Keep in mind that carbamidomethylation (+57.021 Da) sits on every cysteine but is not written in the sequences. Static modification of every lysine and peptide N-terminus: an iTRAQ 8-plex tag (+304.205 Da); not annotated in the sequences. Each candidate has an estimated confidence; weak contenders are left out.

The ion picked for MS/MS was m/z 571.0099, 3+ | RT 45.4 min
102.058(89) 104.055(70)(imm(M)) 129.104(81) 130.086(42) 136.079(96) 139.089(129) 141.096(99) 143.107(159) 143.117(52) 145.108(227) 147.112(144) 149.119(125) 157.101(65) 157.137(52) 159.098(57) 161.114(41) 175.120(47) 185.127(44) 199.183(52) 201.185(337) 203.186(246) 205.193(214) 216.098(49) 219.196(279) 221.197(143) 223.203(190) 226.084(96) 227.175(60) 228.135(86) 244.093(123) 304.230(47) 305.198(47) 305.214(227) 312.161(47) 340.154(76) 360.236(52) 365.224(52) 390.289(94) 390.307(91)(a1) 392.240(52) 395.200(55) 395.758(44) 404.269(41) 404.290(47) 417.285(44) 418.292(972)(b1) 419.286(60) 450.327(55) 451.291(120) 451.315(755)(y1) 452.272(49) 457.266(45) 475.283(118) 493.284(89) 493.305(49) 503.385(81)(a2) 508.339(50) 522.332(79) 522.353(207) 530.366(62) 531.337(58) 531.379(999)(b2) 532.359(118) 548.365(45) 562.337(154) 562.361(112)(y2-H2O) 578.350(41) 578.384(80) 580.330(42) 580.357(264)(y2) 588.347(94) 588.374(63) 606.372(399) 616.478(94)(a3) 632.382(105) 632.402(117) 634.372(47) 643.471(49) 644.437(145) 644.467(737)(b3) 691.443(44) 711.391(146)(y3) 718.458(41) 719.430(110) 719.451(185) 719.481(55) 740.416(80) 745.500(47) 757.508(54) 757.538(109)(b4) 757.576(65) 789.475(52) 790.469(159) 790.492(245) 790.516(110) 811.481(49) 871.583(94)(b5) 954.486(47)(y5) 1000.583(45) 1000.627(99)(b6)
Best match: ILLLNEMEK [firm]
Share of listed intensity explained: 36% | Backbone bonds with an ion: 8 of 8 | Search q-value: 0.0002 | Protein: Glycogen debranching enzyme (AGL, A0ABI7YP35) | Protein positions: 9-17 | Organism: Felis catus | Residues the ladder does not order: none

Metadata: Sample species: Felis catus. Sample details: time: 7 days post-infection. Proteins were digested with trypsin. Acquisition was done on TripleTOF 5600.